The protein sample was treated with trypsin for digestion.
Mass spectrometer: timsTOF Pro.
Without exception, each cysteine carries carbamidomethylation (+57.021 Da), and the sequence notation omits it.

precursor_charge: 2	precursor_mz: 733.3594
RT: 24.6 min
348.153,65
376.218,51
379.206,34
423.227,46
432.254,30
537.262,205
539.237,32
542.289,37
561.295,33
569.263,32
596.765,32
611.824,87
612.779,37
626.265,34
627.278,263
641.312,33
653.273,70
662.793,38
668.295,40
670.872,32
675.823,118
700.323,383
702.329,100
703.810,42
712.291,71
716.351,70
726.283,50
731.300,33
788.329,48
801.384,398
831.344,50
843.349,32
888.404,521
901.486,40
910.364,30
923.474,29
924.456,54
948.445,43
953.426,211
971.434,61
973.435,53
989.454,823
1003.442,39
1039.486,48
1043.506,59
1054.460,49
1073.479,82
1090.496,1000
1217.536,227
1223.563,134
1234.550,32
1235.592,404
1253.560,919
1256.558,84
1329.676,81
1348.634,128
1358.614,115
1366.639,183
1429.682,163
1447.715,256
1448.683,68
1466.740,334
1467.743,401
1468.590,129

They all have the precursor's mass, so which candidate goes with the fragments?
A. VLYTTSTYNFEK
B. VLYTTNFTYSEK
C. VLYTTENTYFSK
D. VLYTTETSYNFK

Answer: A

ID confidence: 99%
Fragment ions: {"376.218": "b_3", "423.227": "y_3", "537.262": "y_4", "627.278": "y_10++", "700.323": "y_5", "801.384": "y_6", "888.404": "y_7", "971.434": "y_8-H2O", "989.454": "y_8", "1043.506": "b_9", "1073.479": "y_9-NH3", "1090.496": "y_9", "1253.560": "y_10", "1348.634": "y_11-H2O", "1366.639": "y_11"}